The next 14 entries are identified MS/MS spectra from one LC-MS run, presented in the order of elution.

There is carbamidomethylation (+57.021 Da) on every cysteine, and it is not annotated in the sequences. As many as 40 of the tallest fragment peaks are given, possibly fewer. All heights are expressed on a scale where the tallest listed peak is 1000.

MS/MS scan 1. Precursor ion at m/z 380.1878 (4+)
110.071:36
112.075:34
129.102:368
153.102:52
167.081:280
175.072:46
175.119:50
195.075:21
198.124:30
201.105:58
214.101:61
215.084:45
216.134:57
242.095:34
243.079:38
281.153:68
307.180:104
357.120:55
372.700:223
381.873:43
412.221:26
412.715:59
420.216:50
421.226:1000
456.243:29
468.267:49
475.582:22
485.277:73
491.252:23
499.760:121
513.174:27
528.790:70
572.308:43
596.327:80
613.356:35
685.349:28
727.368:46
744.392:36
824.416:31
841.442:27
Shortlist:
1. QMDSSKPMGAPRGR [99%]
Modifications: none
Chemical formula: C60H104N22O20S2
Monoisotopic mass: 1516.7239 Da
Intensity explained: 66%
Observed mass: 1516.722 Da
Identified fragments: 175.072 [internal-SS]; 175.119 [y1]; 198.124 [internal-SK-H2O]; 216.134 [internal-SK]; 242.095 [b2-H2O]; 243.079 [b2-NH3]; 281.153 [y8^3]; 307.180 [y6^2]; 357.120 [b3-H2O]; 372.700 [y7^2]; 381.873 [y11^3]; 412.715 [y8-NH3^2]; 420.216 [y12^3]; 421.226 [y8^2]; 468.267 [y4-NH3]; 485.277 [y9^2]; 528.790 [y10^2]; 572.308 [y11^2]; 596.327 [y6-NH3]; 613.356 [y6]; 727.368 [y7-NH3]; 744.392 [y7]; 824.416 [y8-NH3]; 841.442 [y8]

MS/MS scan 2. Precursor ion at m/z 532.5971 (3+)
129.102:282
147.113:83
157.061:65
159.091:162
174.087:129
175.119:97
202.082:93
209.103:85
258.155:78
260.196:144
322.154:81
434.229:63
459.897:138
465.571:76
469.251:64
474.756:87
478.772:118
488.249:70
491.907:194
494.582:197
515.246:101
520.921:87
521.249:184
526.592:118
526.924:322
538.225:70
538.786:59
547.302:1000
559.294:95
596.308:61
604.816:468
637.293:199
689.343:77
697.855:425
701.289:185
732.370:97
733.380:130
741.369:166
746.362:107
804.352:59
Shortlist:
1. NSWDHRIQAQGQR [99%]
Modifications: none
Chemical formula: C66H102N26O21
Monoisotopic mass: 1594.7713 Da
Intensity explained: 59%
Observed mass: 1594.769 Da
Identified fragments: 159.091 [imm W]; 174.087 [a2]; 175.119 [y1]; 202.082 [b2]; 465.571 [y11^3]; 478.772 [y8^2]; 494.582 [y12^3]; 526.592 [parent-H2O^3]; 526.924 [parent-NH3^3]; 538.786 [y9-NH3^2]; 547.302 [y9^2]; 559.294 [y5]; 604.816 [y10^2]; 689.343 [y11-NH3^2]; 697.855 [y11^2]; 732.370 [y12-H2O^2]; 741.369 [y12^2]

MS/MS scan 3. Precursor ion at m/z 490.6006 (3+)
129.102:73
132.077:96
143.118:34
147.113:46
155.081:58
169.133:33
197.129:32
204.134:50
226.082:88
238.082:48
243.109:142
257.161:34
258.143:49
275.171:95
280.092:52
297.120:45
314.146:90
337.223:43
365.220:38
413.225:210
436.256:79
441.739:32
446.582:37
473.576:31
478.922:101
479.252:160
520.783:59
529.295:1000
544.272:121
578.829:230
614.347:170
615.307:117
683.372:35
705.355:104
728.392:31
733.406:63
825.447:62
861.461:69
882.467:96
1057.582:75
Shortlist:
1. NQAVPVQCQLKGK [99%]
Modifications: only the fixed ones
Chemical formula: C62H108N20O19S
Monoisotopic mass: 1468.7820 Da
Intensity explained: 56%
Observed mass: 1468.780 Da
Identified fragments: 129.102 [y1-H2O]; 147.113 [y1]; 169.133 [internal-VP-CO]; 197.129 [internal-VP]; 204.134 [y2]; 226.082 [b2-NH3]; 243.109 [b2]; 297.120 [b3-NH3]; 314.146 [b3]; 520.783 [y9-NH3^2]; 529.295 [y9^2]; 578.829 [y10^2]; 614.347 [y11^2]; 733.406 [y6]; 861.461 [y7]; 1057.582 [y9]

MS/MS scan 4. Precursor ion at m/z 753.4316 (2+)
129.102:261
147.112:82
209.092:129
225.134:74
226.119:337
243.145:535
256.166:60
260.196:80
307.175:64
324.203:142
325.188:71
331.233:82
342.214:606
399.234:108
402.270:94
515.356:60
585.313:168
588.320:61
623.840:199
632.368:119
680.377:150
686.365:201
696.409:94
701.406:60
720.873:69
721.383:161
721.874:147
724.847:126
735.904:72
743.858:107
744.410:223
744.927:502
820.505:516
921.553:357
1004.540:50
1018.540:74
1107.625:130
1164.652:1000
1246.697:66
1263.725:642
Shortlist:
1. NKVGWTPAHLAALK [99%]
Modifications: none
Chemical formula: C70H112N20O17
Monoisotopic mass: 1504.8514 Da
Intensity explained: 84%
Observed mass: 1504.849 Da
Identified fragments: 129.102 [y1-H2O]; 147.112 [y1]; 225.134 [b2-H2O]; 226.119 [b2-NH3]; 243.145 [b2]; 256.166 [internal-LAA]; 260.196 [y2]; 324.203 [b3-H2O]; 325.188 [b3-NH3]; 331.233 [y3]; 342.214 [b3]; 399.234 [b4]; 402.270 [y4]; 515.356 [y5]; 585.313 [b5]; 588.320 [b11^2]; 623.840 [b12^2]; 632.368 [y12^2]; 680.377 [b13^2]; 686.365 [b6]; 696.409 [y13^2]; 744.927 [parent-NH3^2]; 820.505 [y8]; 921.553 [y9]; 1107.625 [y10]; 1164.652 [y11]; 1246.697 [y12-NH3]; 1263.725 [y12]

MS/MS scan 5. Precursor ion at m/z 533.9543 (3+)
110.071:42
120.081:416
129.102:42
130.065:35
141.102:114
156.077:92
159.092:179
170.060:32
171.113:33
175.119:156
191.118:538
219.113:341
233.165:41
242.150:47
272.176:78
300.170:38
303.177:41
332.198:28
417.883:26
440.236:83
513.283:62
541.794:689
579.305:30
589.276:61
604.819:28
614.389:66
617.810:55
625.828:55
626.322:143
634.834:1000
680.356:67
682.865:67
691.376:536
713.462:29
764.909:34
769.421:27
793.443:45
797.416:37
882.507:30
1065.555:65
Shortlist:
1. AFLWGSQLTRHQR [99%]
Modifications: none
Chemical formula: C72H110N24O18
Monoisotopic mass: 1598.8430 Da
Intensity explained: 86%
Observed mass: 1598.841 Da
Identified fragments: 110.071 [imm H]; 120.081 [imm F]; 159.092 [imm W]; 175.119 [y1]; 191.118 [a2]; 219.113 [b2]; 242.150 [internal-QL]; 272.176 [internal-LW-CO]; 300.170 [internal-LW]; 303.177 [y2]; 332.198 [b3]; 440.236 [y3]; 513.283 [y8^2]; 541.794 [y9^2]; 579.305 [y4-NH3]; 625.828 [y10-H2O^2]; 626.322 [y10-NH3^2]; 634.834 [y10^2]; 680.356 [y5-NH3]; 682.865 [y11-NH3^2]; 691.376 [y11^2]; 764.909 [y12^2]; 793.443 [y6-NH3]; 1065.555 [y9-NH3]

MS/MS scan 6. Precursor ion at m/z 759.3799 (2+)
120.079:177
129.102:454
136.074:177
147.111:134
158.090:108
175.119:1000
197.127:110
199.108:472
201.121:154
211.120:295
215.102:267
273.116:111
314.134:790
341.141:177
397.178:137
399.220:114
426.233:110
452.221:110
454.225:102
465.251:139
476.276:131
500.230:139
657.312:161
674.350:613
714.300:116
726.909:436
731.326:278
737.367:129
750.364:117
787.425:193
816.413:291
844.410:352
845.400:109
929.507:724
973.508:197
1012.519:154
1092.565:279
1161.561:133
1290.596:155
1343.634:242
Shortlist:
1. AREGMWIPVSTDR [99%]
Modifications: none
Chemical formula: C65H104N20O20S
Monoisotopic mass: 1516.7456 Da
Intensity explained: 47%
Observed mass: 1516.745 Da
Identified fragments: 158.090 [y1-NH3]; 175.119 [y1]; 197.127 [internal-PV]; 211.120 [b2-NH3]; 273.116 [y2-NH3]; 397.178 [b4-NH3]; 500.230 [internal-PVSTD]; 657.312 [y6-NH3]; 674.350 [y6]; 714.300 [b6-NH3]; 731.326 [b6]; 750.364 [parent-H2O^2]; 787.425 [y7]; 816.413 [a7]; 844.410 [b7]; 973.508 [y8]; 1161.561 [y10]; 1290.596 [y11]; 1343.634 [b12]

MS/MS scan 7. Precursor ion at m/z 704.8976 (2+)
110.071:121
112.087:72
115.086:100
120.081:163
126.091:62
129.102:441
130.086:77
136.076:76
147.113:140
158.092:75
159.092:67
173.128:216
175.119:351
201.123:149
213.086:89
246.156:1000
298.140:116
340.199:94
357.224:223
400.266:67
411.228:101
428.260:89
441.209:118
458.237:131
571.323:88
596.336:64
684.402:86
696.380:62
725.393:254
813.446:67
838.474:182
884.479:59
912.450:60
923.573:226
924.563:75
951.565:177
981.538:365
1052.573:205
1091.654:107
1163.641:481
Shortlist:
1. SLRAPAELLPDAR [99%]
Modifications: none
Chemical formula: C61H105N19O19
Monoisotopic mass: 1407.7834 Da
Intensity explained: 72%
Observed mass: 1407.781 Da
Identified fragments: 112.087 [imm R-NH3]; 158.092 [y1-NH3]; 173.128 [a2]; 175.119 [y1]; 201.123 [b2]; 213.086 [internal-PD]; 246.156 [y2]; 298.140 [internal-PAE]; 340.199 [b3-NH3]; 357.224 [b3]; 400.266 [a4]; 428.260 [b4]; 441.209 [y4-NH3]; 458.237 [y4]; 571.323 [y5]; 684.402 [y6]; 696.380 [parent-NH3^2]; 725.393 [b7]; 813.446 [y7]; 838.474 [b8]; 884.479 [y8]; 951.565 [b9]; 981.538 [y9]; 1052.573 [y10]; 1163.641 [b11]

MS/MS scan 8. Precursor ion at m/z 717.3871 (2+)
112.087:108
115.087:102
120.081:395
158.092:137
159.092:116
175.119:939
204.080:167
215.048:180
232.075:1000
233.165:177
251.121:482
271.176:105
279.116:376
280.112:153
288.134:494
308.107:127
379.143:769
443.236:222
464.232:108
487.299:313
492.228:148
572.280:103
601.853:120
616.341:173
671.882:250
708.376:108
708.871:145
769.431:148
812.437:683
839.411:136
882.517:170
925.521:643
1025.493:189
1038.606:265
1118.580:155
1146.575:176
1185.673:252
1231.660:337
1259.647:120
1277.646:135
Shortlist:
1. ACFILGREAGALR [99%]
Modifications: only the fixed ones
Chemical formula: C62H104N20O17S
Monoisotopic mass: 1432.7609 Da
Intensity explained: 70%
Observed mass: 1432.760 Da
Identified fragments: 112.087 [imm R-NH3]; 120.081 [imm F]; 158.092 [y1-NH3]; 175.119 [y1]; 204.080 [a2]; 232.075 [b2]; 271.176 [y2-NH3]; 280.112 [internal-CF-CO]; 308.107 [internal-CF]; 379.143 [b3]; 464.232 [a4]; 487.299 [y5]; 492.228 [b4]; 601.853 [y11^2]; 616.341 [y6]; 708.376 [parent-H2O^2]; 708.871 [parent-NH3^2]; 812.437 [y8-NH3]; 925.521 [y9-NH3]; 1038.606 [y10-NH3]; 1118.580 [a11]; 1146.575 [b11]; 1185.673 [y11-NH3]; 1231.660 [a12]; 1259.647 [b12]

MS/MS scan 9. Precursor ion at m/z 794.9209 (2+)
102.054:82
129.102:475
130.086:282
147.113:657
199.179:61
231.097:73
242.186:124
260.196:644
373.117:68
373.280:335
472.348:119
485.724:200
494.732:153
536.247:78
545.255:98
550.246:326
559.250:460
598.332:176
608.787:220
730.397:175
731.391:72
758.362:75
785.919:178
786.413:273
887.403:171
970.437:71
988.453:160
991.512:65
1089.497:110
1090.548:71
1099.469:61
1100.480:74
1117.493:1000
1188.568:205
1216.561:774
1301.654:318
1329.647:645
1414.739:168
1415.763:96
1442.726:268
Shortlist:
1. ENRVVCETEVLLK [99%]
Modifications: only the fixed ones
Chemical formula: C67H117N19O23S
Monoisotopic mass: 1587.8290 Da
Intensity explained: 93%
Observed mass: 1587.827 Da
Identified fragments: 102.054 [a1]; 129.102 [y1-H2O]; 130.086 [y1-NH3]; 147.113 [y1]; 231.097 [internal-ET]; 242.186 [y2-H2O]; 260.196 [y2]; 373.280 [y3]; 472.348 [y4]; 485.724 [b8-H2O^2]; 494.732 [b8^2]; 550.246 [b9-H2O^2]; 559.250 [b9^2]; 598.332 [b5]; 608.787 [b10^2]; 730.397 [y12^2]; 758.362 [b6]; 785.919 [parent-H2O^2]; 786.413 [parent-NH3^2]; 887.403 [b7]; 970.437 [b8-H2O]; 988.453 [b8]; 991.512 [y8]; 1089.497 [a9]; 1117.493 [b9]; 1188.568 [a10]; 1216.561 [b10]; 1301.654 [a11]; 1329.647 [b11]; 1414.739 [a12]; 1442.726 [b12]

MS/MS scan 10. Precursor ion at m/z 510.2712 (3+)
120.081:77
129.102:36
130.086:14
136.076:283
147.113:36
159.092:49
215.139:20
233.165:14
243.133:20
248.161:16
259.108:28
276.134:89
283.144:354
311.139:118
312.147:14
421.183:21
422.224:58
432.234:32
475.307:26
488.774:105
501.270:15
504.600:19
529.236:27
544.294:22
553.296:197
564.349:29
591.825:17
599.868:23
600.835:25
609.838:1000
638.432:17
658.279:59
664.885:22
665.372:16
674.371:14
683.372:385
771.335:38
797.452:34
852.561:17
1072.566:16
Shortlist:
1. YFLELGRIDSSTK [99%]
Modifications: none
Chemical formula: C69H109N17O22
Monoisotopic mass: 1527.7933 Da
Intensity explained: 83%
Observed mass: 1527.792 Da
Identified fragments: 120.081 [imm F]; 129.102 [y1-H2O]; 130.086 [y1-NH3]; 136.076 [imm Y]; 147.113 [y1]; 215.139 [internal-LE-CO]; 243.133 [internal-LE]; 248.161 [y2]; 283.144 [a2]; 311.139 [b2]; 422.224 [y4]; 432.234 [y8^2]; 488.774 [y9^2]; 504.600 [parent-NH3^3]; 544.294 [y10-H2O^2]; 553.296 [y10^2]; 600.835 [y11-H2O^2]; 609.838 [y11^2]; 674.371 [y12-H2O^2]; 683.372 [y12^2]

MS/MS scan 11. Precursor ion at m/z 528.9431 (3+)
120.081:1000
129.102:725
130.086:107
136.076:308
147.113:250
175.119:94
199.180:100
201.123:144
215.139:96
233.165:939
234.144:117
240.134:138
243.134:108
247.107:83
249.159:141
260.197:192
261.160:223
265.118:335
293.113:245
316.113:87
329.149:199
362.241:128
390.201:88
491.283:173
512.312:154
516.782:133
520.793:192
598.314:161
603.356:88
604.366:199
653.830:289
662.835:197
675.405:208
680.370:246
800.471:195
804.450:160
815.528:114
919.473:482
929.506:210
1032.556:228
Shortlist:
1. FIEYIDEALEKSK [99%]
Modifications: none
Chemical formula: C73H113N15O24
Monoisotopic mass: 1583.8083 Da
Intensity explained: 75%
Observed mass: 1583.807 Da
Identified fragments: 120.081 [imm F]; 129.102 [y1-H2O]; 130.086 [y1-NH3]; 136.076 [imm Y]; 147.113 [y1]; 215.139 [internal-IE-CO]; 233.165 [a2]; 234.144 [y2]; 243.134 [internal-IE]; 261.160 [b2]; 265.118 [internal-EY-CO]; 293.113 [internal-EY]; 316.113 [internal-DEA]; 362.241 [y3]; 390.201 [b3]; 491.283 [y4]; 516.782 [y9^2]; 598.314 [y10^2]; 604.366 [y5]; 653.830 [y11-H2O^2]; 662.835 [y11^2]; 675.405 [y6]; 804.450 [y7]; 919.473 [y8]; 1032.556 [y9]

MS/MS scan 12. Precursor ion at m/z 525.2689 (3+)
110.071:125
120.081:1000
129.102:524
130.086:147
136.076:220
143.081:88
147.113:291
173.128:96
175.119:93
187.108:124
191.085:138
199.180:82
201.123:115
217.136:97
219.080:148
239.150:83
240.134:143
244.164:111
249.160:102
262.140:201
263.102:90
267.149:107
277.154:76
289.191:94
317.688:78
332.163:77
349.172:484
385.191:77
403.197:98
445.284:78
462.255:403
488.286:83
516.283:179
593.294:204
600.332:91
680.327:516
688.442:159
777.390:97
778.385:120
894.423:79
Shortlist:
1. QKYLFDVSMLSDK [99%]
Modifications: none
Chemical formula: C71H112N16O22S
Monoisotopic mass: 1572.7858 Da
Intensity explained: 79%
Observed mass: 1572.785 Da
Identified fragments: 120.081 [b2-H2O^2]; 129.102 [y1-H2O]; 130.086 [y1-NH3]; 136.076 [imm Y]; 147.113 [y1]; 173.128 [internal-LS-CO]; 187.108 [internal-VS]; 191.085 [internal-SM-CO]; 201.123 [internal-LS]; 219.080 [internal-SM]; 239.150 [b2-H2O]; 240.134 [b2-NH3]; 249.160 [internal-YL-CO]; 262.140 [y2]; 263.102 [internal-FD]; 277.154 [internal-YL]; 332.163 [internal-SML]; 349.172 [y3]; 403.197 [b3-NH3]; 462.255 [y4]; 516.283 [b4-NH3]; 593.294 [y5]; 680.327 [y6]; 777.390 [b6-H2O]; 894.423 [y8]

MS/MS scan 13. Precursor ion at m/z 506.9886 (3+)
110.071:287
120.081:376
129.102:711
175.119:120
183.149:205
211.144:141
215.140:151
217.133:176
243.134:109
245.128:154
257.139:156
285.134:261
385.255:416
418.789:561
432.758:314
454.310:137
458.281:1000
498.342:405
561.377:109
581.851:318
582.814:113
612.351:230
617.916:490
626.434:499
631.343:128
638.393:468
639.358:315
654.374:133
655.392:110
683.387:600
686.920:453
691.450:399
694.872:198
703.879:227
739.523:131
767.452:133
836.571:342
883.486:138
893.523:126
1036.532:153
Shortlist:
1. HFLTLAPIKIPLR [99%]
Modifications: none
Chemical formula: C74H123N19O15
Monoisotopic mass: 1517.9446 Da
Intensity explained: 54%
Observed mass: 1517.944 Da
Identified fragments: 110.071 [imm H]; 120.081 [imm F]; 175.119 [y1]; 183.149 [internal-PI-CO]; 211.144 [internal-PI]; 215.140 [internal-LT]; 257.139 [a2]; 285.134 [b2]; 385.255 [y3]; 418.789 [y7^2]; 454.310 [y8^2]; 498.342 [y4]; 561.377 [y10^2]; 612.351 [b5]; 617.916 [y11^2]; 626.434 [y5]; 655.392 [a6]; 683.387 [b6]; 691.450 [y12^2]; 739.523 [y6]; 836.571 [y7]; 893.523 [b8]

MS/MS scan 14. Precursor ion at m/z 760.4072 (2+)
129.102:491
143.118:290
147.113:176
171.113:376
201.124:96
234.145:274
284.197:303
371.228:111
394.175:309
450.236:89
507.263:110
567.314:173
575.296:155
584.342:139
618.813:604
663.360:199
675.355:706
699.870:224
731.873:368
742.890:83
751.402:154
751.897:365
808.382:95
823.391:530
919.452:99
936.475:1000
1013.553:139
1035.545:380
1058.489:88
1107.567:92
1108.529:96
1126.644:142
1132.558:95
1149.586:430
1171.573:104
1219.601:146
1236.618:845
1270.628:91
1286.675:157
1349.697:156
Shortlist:
1. GLLSNVLCRLCSK [99%]
Modifications: only the fixed ones
Chemical formula: C63H114N20O19S2
Monoisotopic mass: 1518.8011 Da
Intensity explained: 87%
Observed mass: 1518.800 Da
Identified fragments: 129.102 [y1-H2O]; 143.118 [a2]; 147.113 [y1]; 171.113 [b2]; 201.124 [internal-LS]; 234.145 [y2]; 284.197 [b3]; 371.228 [b4]; 394.175 [y3]; 507.263 [y4]; 567.314 [b6-NH3]; 575.296 [y9^2]; 584.342 [b6]; 618.813 [y10^2]; 663.360 [y5]; 675.355 [y11^2]; 751.402 [parent-H2O^2]; 751.897 [parent-NH3^2]; 823.391 [y6]; 919.452 [y7-NH3]; 936.475 [y7]; 1013.553 [b9]; 1035.545 [y8]; 1126.644 [b10]; 1132.558 [y9-NH3]; 1149.586 [y9]; 1219.601 [y10-NH3]; 1236.618 [y10]; 1286.675 [b11]; 1349.697 [y11]

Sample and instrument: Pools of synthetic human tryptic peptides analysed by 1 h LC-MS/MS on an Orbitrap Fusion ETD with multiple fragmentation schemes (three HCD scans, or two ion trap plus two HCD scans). Conditions of this sample: run type: standard. For these spectra the fragmentation method was HCD. The sample consists of synthetic peptides.